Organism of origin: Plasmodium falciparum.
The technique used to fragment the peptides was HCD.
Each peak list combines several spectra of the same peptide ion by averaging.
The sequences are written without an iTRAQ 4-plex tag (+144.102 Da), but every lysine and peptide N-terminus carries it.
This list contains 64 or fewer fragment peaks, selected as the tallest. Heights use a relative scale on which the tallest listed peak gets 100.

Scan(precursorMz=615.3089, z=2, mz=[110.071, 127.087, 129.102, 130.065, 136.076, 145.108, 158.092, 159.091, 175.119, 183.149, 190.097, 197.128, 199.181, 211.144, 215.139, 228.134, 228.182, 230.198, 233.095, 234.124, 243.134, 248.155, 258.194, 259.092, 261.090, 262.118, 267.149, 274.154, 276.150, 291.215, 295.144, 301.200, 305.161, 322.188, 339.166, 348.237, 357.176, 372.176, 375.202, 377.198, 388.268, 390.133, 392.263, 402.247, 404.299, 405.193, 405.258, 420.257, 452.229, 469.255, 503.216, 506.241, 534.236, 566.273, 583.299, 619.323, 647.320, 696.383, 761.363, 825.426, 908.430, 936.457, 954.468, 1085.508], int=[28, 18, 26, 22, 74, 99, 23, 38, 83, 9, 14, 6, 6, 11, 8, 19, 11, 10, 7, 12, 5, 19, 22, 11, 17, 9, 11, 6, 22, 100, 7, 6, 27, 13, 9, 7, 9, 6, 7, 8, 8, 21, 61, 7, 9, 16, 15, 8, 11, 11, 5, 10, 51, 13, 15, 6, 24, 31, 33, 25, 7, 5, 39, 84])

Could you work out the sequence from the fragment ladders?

Converting the precursor at m/z 615.3089 (2+) to neutral mass gives 1228.603 Da.

y series, C-terminal residue first, counted from water plus a proton (19.018):
y1 175.119: +156.101 = R
y2 322.188: +147.069 = F
y3 469.255: +147.067 = F
y4 583.299: +114.044 = N
y5 696.383: +113.084 = L/I
y6 825.426: +129.043 = E
y7 954.468: +129.042 = E
Difference between MH+ and the last y ion: 275.14 = M with the terminal +144.10

With a proton (1.007) as the starting point, the b ladder from the N-terminus reads:
b1 276.150: +275.143 = M with the terminal +144.10
b2 405.193: +129.043 = E
b3 534.236: +129.043 = E
b4 647.320: +113.084 = L/I
b5 761.363: +114.043 = N
b6 908.430: +147.067 = F
From the final b ion to the whole peptide (MH+ minus water): 303.17 = a gap (could be F + R, in either order)

With a calculated mass of 1228.603 Da, MEELNFFR is the matched peptide. The steps do not tell L from I, so the letters chosen there are not shown by the ladders.

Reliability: confident
Ion assignments: 175.12 is y1, 322.19 is y2, 469.26 is y3, 583.30 is y4, 696.38 is y5, 825.43 is y6, 954.47 is y7, 276.15 is b1, 405.19 is b2, 534.24 is b3, 647.32 is b4, 761.36 is b5, 908.43 is b6, 158.09 is y1-17, 305.16 is y2-17, 452.23 is y3-17, 566.27 is y4-17, 936.46 is y7-18, 248.16 is a1, 377.20 is a2, 506.24 is a3, 619.32 is a4, 339.17 is ELN-18 internal, 357.18 is ELN internal, 372.18 is EEL internal, 375.20 is LNF internal, 145.11 is cleaved tag